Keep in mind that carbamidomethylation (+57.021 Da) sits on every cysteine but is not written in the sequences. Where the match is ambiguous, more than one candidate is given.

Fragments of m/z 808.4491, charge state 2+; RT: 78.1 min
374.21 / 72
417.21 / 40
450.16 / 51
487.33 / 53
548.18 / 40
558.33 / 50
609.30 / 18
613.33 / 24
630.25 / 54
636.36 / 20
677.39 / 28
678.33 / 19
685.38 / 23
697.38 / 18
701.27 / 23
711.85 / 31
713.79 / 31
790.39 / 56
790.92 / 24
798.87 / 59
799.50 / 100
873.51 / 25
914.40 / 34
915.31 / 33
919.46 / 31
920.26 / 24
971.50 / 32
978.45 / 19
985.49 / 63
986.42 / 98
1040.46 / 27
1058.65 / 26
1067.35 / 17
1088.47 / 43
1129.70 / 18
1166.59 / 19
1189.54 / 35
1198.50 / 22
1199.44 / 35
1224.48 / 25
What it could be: {"IVTITGSAESVAIAQR": 0.90}
Modified residues: none
Chemical formula: C69H122N20O24
Calculated mass: 1614.8941 Da
Share of listed intensity explained: 31%
Bonds covered: 6 of 15
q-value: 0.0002
From protein: K Homology domain-containing protein (AB1Y20_010842, A0AB34IPN5)
Location: 346-361
Organism: Prymnesium parvum
Precursor neutral mass: 1614.884 Da
Stretches of unproven order: I1-I4, G6-A8, E9-V11, A14-R16
Peaks accounted for: 374.21 y3, 487.33 y4, 558.33 y5, 873.51 y8, 1088.47 y11, 1189.54 y12, 1058.65 b11, 1129.70 b12, 1040.46 b11-H2O, 799.50 p-H2O²⁺

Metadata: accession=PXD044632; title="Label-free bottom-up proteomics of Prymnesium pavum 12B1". This sample is of Prymnesium parvum origin. The sample: strain: 12B1; material: lyophilized cell pellet; extract: tryptic peptides (urea/SDS lysate). Proteolysis was carried out with trypsin. Peptides were fragmented with CID and the spectra were recorded on Orbitrap Fusion. MS2 resolution: low (0.5 m/z tolerance).